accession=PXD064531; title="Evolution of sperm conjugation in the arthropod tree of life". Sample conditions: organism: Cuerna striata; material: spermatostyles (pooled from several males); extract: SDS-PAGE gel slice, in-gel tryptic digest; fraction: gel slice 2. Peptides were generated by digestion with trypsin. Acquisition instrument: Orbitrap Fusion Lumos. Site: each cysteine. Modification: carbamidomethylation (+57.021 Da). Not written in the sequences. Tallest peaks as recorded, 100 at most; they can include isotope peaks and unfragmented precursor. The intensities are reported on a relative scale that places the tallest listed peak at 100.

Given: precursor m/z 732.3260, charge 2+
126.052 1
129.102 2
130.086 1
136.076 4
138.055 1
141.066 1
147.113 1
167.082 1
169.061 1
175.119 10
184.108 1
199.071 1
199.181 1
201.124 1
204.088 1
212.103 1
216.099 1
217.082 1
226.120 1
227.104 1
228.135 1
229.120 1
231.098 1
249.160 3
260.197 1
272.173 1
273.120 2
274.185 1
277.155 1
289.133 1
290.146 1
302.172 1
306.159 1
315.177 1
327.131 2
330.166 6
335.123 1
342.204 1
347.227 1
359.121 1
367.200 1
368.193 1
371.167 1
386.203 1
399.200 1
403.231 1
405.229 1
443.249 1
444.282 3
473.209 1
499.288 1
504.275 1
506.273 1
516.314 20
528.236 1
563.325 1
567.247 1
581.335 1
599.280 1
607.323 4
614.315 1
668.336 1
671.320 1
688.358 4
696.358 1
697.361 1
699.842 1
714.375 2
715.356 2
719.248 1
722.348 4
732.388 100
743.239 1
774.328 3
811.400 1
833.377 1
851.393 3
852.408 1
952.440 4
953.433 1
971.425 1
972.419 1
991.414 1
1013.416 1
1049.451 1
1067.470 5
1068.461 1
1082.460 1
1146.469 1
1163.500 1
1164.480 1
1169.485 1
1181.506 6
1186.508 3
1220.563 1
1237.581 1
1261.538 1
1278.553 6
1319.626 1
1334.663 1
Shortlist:
* ANPNDTEDTTVMR [firm]
PTMs: none
Mass error: +1.1 ppm
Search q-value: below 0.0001
Residues the ladder does not order: A1-N2
Identified fragments: 175.119 y(1) | 1278.553 y(11) | 1181.506 y(10) | 1067.470 y(9) | 952.440 y(8) | 607.323 y(5) | 722.348 y(6) | 851.393 y(7) | 327.131 internal-PND | 1164.480 y(10)-17 | 506.273 y(4) | 405.229 y(3) | 1163.500 y(10)-18 | 833.377 y(7)-18 | 306.159 y(2) | 169.061 b(2)-17 | 1261.538 y(11)-17 | 1049.451 y(9)-18 | 289.133 y(2)-17 | 302.172 internal-TTV